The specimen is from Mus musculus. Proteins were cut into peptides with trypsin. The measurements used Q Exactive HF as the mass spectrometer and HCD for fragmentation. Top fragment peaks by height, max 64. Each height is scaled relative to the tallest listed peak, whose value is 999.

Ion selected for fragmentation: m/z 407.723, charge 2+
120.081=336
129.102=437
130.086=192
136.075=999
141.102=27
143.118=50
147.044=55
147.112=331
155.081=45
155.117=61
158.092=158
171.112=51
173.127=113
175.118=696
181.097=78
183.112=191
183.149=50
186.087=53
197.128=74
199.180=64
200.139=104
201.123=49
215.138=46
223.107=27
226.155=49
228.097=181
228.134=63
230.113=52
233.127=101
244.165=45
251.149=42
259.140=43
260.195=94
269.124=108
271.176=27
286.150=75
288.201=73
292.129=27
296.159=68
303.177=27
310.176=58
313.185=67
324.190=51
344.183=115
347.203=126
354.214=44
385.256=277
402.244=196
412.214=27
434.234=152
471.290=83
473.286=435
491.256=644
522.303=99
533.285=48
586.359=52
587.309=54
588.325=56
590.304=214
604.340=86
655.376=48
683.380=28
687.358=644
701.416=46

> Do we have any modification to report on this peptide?
Yes, report cyclisation to pyroglutamate on the N-terminus.

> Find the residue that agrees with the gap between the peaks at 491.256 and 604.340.
They sit 113.084 apart, and that matches leucine or isoleucine (L/I) (residue mass 113.084).

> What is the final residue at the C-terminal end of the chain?
It is arginine (R).

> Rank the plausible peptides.
(pyro)-QVLGSATR, near certain

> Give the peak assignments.
158.092 y1-NH3; 175.118 y1; 183.112 a2; 259.140 y2-NH3; 324.190 b3; 347.203 y3; 434.234 y4; 491.256 y5; 587.309 y6-NH3; 604.340 y6